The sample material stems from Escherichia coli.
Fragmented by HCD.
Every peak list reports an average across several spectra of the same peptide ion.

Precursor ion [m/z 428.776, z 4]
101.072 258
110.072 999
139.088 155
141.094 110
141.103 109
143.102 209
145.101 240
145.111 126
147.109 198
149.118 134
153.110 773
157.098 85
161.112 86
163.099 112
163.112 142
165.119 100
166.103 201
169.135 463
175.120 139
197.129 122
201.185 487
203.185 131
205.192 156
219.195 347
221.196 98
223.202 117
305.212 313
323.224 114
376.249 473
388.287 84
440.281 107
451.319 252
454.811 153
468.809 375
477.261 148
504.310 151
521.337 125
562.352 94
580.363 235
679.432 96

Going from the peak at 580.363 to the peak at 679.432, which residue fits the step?
They sit 99.069 apart, and that matches valine (V) (residue mass 99.068).

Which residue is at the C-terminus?
Lysine, K.

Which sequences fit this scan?
[+304.2054]-AQK[+304.2054]PVEK[+304.2054]
Conf.: firm

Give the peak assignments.
376.249 -> b1+; 468.809 -> b3++; 305.212 -> tag ion; 101.072 -> Q immonium; 451.319 -> y1+; 580.363 -> y2+; 504.310 -> b2+; 679.432 -> y3+; 562.352 -> y2-H2O+

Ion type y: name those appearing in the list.
y1, y2 and y3.

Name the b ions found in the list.
b1, b2 and b3.

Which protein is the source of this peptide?
RNA chaperone ProQ (proQ, P45577), residues 158 to 164.

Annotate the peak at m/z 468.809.
You are looking at b3++ at m/z 468.809, which corresponds to the first 3 residues (AQK), charge 2+.